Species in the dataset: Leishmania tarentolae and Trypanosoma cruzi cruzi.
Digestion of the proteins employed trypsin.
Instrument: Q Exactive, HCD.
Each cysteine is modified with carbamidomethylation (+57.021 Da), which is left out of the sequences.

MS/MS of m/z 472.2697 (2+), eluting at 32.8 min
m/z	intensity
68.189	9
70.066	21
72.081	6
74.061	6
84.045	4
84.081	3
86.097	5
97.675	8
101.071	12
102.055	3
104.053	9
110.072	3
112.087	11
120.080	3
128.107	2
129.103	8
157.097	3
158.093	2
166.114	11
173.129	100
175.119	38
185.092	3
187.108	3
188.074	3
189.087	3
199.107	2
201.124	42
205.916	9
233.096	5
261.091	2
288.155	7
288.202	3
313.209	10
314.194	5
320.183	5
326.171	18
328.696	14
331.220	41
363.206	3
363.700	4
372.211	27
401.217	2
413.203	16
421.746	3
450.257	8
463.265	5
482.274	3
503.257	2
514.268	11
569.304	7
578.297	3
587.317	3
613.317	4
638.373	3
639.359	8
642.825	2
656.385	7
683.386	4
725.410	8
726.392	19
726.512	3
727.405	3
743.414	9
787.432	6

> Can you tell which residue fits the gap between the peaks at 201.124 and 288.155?
Spacing 87.031 -> serine (S), residue mass 87.032.

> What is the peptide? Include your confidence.
- TVSPLDRR | secure, 99%

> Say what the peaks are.
imm P 70.066 | imm V 72.081 | a1 74.061 | imm L/I 86.097 | imm R-NH3 112.087 | internal SP-CO 157.097 | y1-NH3 158.093 | a2 173.129 | y1 175.119 | internal SP 185.092 | internal VS 187.108 | b2 201.124 | b3 288.155 | y2-H2O 313.209 | y2-NH3 314.194 | y5-NH3++ 320.183 | internal PLD 326.171 | y5++ 328.696 | y2 331.220 | y6-H2O++ 363.206 | y6-NH3++ 363.700 | y6++ 372.211 | internal SPLD 413.203 | y7++ 421.746 | prec-H2O++ 463.265 | internal PLDR 482.274 | b6 613.317 | y5-H2O 638.373 | y5-NH3 639.359 | y5 656.385 | y6-H2O 725.410 | y6-NH3 726.392 | y6 743.414

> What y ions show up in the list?
y1, y2, y5, y6 and y7.

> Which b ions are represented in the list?
b2, b3 and b6.